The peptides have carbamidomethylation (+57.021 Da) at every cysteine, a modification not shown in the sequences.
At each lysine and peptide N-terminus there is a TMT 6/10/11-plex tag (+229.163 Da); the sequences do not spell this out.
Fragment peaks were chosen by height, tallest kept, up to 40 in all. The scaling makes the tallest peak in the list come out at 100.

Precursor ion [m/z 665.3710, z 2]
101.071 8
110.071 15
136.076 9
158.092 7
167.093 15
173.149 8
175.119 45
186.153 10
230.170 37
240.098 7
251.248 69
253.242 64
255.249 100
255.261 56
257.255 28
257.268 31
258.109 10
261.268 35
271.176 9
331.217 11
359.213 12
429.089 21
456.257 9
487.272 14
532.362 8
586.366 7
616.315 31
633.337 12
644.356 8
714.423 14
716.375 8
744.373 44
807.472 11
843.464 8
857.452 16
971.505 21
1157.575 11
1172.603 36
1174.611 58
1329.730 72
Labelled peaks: 175.12 -> y1 | 586.37 -> y5 | 714.42 -> y6 | 843.46 -> y7 | 359.21 -> b1 | 487.27 -> b2 | 616.32 -> b3 | 744.37 -> b4 | 857.45 -> b5 | 971.51 -> b6 | 158.09 -> y1-NH3 | 271.18 -> y2-NH3 | 456.26 -> y4-NH3 | 331.22 -> a1 | 716.38 -> a4 | 1329.73 -> p | 101.07 -> immonium Q | 230.17 -> cleaved tag
ID: EQEQLNALR [99%]
Monoisotopic mass: 1328.7251 Da
Intensity explained: 37%
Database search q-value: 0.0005
Precursor neutral mass: 1328.727 Da
Stretches of unproven order: A7-L8

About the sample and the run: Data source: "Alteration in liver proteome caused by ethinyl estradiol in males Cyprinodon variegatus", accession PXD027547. Organism: Cyprinodon variegatus. The sample: run type: fraction series; material: liver; sex: male; TMT mix: 5 ethinyl estradiol 100 ng/L pools and 5 solvent control (DMSO) pools; time: 7 days exposure. Proteins were cut into peptides with trypsin. Acquisition was done on LTQ Orbitrap Elite.